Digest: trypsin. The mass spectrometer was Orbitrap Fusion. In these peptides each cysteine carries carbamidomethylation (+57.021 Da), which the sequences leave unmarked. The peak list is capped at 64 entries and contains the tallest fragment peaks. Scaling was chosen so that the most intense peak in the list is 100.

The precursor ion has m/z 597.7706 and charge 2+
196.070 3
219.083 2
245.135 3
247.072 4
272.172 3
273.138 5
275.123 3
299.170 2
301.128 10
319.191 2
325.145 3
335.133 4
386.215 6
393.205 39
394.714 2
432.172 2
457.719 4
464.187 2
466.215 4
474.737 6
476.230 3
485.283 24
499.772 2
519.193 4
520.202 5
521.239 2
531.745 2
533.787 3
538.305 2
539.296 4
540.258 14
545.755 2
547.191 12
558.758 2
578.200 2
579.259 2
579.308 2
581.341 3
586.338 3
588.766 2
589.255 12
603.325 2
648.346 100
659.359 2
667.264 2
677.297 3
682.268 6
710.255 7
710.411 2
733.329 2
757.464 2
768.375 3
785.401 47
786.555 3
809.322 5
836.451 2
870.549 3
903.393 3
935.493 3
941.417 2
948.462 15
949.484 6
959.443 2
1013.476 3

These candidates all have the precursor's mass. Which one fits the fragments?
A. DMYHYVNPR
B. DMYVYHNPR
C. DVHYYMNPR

The answer is A. Matching b and y ions: 13 for A, 9 for B and 4 for C.

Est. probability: 99%
Peaks accounted for: a2 at 219.083, b2 at 247.072, y2 at 272.172, int(YH) at 301.128, y3 at 386.215, y6(2+) at 393.205, int(YHY) at 464.187, y7(2+) at 474.737, y4 at 485.283, y8-17(2+) at 531.745, y8(2+) at 540.258, b4 at 547.191, p-18(2+) at 588.766, p-17(2+) at 589.255, y5 at 648.346, b5 at 710.255, y6-17 at 768.375, y6 at 785.401, b6 at 809.322, y7 at 948.462